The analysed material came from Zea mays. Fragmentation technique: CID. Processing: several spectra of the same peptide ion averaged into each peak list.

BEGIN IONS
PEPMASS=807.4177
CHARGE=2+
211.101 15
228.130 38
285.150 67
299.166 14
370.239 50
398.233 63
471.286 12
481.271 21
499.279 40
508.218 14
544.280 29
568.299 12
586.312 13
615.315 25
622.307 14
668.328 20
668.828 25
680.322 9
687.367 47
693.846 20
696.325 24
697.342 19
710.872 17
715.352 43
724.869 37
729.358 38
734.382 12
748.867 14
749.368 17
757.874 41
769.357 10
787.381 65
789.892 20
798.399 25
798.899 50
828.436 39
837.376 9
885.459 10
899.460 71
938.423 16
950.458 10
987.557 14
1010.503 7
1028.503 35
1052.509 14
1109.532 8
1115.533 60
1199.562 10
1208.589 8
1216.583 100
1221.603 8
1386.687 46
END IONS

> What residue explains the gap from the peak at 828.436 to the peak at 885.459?
With a residue mass of 57.021, glycine (G) matches the gap of 57.023.

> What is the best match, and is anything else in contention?
VQGITSEIGNAHQLF [0.99]

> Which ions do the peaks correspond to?
228.130	b2
285.150	b3
299.166	QGI internal
370.239	a4
398.233	b4
471.286	a5
481.271	b5-H2O
499.279	b5
544.280	y4
568.299	b6-H2O
586.312	b6
615.315	y5
668.328	b13^2
668.828	b13^2+i
687.367	a7
693.846	y13^2
697.342	b7-H2O
715.352	b7
724.869	b14^2
729.358	y6
748.867	y14-H2O^2
749.368	y14-H2O^2+i
757.874	y14^2
769.357	y7-NH3
798.399	parent-H2O^2
798.899	parent-NH3^2
828.436	b8
885.459	b9
899.460	y8
1028.503	y9
1115.533	y10
1199.562	y11-NH3
1216.583	y11
1386.687	y13

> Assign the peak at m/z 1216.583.
For m/z 1216.583, the assignment is y11: the last 11 residues (TSEIGNAHQLF), charge 1+.

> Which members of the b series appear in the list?
b2, b3, b4, b5, b6, b7, b8, b9, b13 and b14.